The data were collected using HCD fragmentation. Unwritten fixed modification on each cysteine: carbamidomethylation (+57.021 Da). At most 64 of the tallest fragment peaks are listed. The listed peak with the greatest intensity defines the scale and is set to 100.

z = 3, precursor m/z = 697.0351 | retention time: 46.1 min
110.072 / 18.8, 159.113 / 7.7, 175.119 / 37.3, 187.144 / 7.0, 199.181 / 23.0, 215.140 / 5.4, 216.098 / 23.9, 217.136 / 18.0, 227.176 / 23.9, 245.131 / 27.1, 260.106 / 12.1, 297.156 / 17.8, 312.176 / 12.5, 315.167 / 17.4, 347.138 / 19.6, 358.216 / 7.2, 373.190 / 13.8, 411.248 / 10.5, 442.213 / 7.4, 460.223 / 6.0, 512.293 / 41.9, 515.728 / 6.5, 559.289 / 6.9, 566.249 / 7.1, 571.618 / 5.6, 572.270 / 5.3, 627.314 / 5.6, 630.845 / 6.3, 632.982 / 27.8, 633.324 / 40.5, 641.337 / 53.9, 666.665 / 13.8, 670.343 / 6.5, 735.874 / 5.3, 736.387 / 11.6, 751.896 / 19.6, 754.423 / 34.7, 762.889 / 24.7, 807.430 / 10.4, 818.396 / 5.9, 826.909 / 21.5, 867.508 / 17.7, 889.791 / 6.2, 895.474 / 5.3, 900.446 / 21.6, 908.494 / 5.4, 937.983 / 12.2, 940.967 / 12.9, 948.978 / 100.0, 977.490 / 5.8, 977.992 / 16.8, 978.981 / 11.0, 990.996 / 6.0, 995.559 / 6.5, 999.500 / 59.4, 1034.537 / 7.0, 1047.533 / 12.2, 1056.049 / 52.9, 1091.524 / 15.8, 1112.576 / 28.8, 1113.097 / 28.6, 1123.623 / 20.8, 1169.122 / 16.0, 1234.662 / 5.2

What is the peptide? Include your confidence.
1. LTPFQGQGHGAQLLETVHR (99%)

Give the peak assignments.
| m/z | ion |
|---|---|
| 110.072 | imm. H |
| 175.119 | y1 |
| 187.144 | a2 |
| 215.140 | b2 |
| 312.176 | y2 |
| 373.190 | int. PFQ |
| 411.248 | y3 |
| 512.293 | y4 |
| 627.314 | b6-NH3 |
| 630.845 | y11²⁺ |
| 641.337 | y5 |
| 751.896 | y14²⁺ |
| 754.423 | y6 |
| 867.508 | y7 |
| 937.983 | y17²⁺ |
| 948.978 | b18-H2O²⁺ |
| 995.559 | y8 |
| 1123.623 | y10 |

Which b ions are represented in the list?
b2.

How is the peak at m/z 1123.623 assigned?
At m/z 1123.623 the ion is y10, which denotes the last 10 residues (GAQLLETVHR), charge 1+.

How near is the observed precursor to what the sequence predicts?
Since the calculated m/z is 697.0361, the error works out to -1.4 ppm.